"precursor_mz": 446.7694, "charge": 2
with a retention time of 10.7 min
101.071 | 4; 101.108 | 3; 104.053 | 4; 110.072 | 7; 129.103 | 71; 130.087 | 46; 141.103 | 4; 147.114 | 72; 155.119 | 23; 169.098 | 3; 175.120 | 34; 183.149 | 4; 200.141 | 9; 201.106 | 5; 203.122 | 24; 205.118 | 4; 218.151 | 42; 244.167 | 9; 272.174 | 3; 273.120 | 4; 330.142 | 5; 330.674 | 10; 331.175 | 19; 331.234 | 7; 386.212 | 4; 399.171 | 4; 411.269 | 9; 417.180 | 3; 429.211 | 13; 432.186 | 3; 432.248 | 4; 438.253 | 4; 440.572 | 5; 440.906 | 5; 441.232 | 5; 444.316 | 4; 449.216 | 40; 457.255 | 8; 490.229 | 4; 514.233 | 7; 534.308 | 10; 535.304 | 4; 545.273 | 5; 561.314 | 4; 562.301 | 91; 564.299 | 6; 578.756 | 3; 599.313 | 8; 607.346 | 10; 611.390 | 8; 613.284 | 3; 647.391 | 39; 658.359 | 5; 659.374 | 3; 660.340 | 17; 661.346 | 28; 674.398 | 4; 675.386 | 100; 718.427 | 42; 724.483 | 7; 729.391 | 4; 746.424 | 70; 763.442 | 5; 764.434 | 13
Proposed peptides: {"RYEILAK": "high"}
PTMs: none | Formula: C41H69N11O11 | Monoisotopic mass: 891.5178 Da | Intensity explained: 65% | Bond coverage: 4 of 6 | Source protein: 3-sulfolactaldehyde dehydrogenase (DEACI_1737, A0A8S0W4R4) | Species: Acididesulfobacillus acetoxydans | Residues the ladder does not order: R1-E3
Labelled peaks:
mz,ion
147.114,y1
218.151,y2
331.234,y3
444.316,y4
449.216,b3
562.301,b4
675.386,b5
746.424,b6
129.103,y1-H2O
130.087,y1-NH3
200.141,y2-H2O
432.186,b3-NH3
545.273,b4-NH3
658.359,b5-NH3
729.391,b6-NH3
534.308,a4
647.391,a5
718.427,a6
438.253,p-NH3^2
101.108,imm. K

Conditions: The sample analysed here came from Acididesulfobacillus acetoxydans. Recorded for this sample: strain: DSM 29876; material: cells; medium: anoxic basal medium with glycerol and yeast extract; time: mid-exponential phase; treatment: nitrate as electron acceptor (20 mM nitrate). enzyme=trypsin. Spectra from Orbitrap Exploris 480, fragmentation method HCD.